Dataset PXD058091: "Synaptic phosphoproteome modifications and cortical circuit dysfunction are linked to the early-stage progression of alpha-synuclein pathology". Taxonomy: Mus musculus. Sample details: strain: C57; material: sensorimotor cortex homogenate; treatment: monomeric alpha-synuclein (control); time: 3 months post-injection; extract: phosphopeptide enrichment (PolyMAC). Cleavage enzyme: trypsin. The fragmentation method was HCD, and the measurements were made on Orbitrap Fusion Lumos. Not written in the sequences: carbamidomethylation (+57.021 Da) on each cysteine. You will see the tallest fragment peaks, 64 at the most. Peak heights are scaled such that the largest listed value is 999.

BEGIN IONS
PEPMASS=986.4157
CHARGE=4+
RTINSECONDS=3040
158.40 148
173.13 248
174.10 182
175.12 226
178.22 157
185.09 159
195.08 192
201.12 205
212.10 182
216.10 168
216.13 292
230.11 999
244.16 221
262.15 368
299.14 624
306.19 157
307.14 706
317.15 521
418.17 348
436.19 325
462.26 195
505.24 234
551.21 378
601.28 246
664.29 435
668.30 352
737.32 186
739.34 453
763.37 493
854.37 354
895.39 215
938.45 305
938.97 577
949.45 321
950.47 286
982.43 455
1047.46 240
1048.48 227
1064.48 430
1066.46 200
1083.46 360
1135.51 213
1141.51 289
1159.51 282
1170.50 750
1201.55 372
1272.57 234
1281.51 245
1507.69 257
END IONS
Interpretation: TQSIY(+79.97)DDKNHRES(+79.97)NSNQCVYAAHN(+0.98)SVVIDECK (0.85)
Chemical formula: C155H242N48O65P2S2
Precursor mass error: +7.9 ppm
Bond coverage: 11 of 31
Order not fixed by the main ion series: T1-Q2, I4-A21, S25-V26, C31-K32
What each peak is:
  173.13 int SI-CO
  201.12 int SI
  212.10 b2-H2O
  216.10 int QS
  230.11 b2
  299.14 b3-H2O
  307.14 y2
  317.15 b3
  418.17 y3-H2O
  436.19 y3
  551.21 y4
  601.28 y10^2
  664.29 y5
  763.37 y6
  949.45 y8
  1047.46 y9-NH3
  1064.48 y9
  1201.55 y10
  1272.57 y11